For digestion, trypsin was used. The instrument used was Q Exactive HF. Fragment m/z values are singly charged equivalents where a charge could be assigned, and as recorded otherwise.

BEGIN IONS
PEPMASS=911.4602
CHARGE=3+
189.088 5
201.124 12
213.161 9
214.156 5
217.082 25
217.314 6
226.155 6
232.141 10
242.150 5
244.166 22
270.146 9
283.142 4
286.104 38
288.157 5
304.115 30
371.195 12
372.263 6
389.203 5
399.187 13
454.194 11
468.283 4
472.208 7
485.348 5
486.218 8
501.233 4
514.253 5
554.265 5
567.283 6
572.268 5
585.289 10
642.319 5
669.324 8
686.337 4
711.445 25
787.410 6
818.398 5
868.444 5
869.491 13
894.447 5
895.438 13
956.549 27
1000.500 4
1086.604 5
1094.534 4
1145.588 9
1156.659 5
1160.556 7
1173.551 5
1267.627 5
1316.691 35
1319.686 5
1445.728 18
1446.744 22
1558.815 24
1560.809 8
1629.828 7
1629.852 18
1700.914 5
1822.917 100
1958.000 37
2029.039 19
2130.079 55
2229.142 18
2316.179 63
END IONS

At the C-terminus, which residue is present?
Lysine (K).

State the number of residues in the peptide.
A total of 27 residues.

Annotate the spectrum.
189.09 a2, 201.12 SI internal, 217.08 b2, 226.16 y2-H2O, 244.17 y2, 270.15 SIS-H2O internal, 286.10 b3-H2O, 288.16 SIS internal, 304.12 b3, 372.26 y3, 399.19 b4-H2O, 468.28 PELK internal, 485.35 y4, 486.22 b5-H2O, 585.29 b6-H2O, 686.34 b7-H2O, 711.45 y6, 956.55 y9, 1156.66 y11, 1316.69 y12, 1445.73 y13, 1446.74 y13 isotope, 1558.82 y14, 1629.85 y15, 1700.91 y16, 1958.00 y19, 2029.04 y20, 2130.08 y21, 2229.14 y22, 2316.18 y23

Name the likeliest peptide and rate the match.
TDSISVTAGEAAALEC(cam)TVSGTPELKPK (99%)

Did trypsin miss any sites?
The peptide contains none.